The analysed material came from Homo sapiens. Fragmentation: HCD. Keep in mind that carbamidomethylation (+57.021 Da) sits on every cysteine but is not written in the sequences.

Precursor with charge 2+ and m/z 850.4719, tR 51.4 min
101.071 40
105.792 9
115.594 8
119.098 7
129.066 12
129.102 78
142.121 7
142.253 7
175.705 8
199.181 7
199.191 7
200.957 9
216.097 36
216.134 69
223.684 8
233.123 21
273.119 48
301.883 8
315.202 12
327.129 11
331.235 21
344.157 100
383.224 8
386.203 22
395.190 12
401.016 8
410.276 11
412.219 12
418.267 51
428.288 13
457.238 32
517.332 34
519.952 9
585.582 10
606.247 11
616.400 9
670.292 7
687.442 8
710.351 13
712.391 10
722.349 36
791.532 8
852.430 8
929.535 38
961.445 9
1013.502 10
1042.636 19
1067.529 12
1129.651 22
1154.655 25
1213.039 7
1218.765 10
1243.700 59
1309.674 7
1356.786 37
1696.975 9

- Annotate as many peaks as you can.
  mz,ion
331.235,y3
418.267,y4
517.332,y5
616.400,y6
687.442,y7
929.535,y9
1042.636,y10
1129.651,y11
1243.700,y12
1356.786,y13
216.097,b2
344.157,b3
457.238,b4
1013.502,b9
327.129,b3-NH3
1067.529,b10-NH3
216.134,int(SK)
315.202,int(VSK)
428.288,int(VSKL)
101.071,imm Q

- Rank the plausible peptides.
  TNQLNSLNQAVVSKLA, probability 99%

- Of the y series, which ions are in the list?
  y3, y4, y5, y6, y7, y9, y10, y11, y12 and y13.

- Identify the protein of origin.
  COP9 signalosome complex subunit 2 (COPS2, P61201), residues 428 to 443.

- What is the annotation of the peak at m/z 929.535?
  m/z 929.535 is due to y9, that is, the last 9 residues (NQAVVSKLA), charge 1+.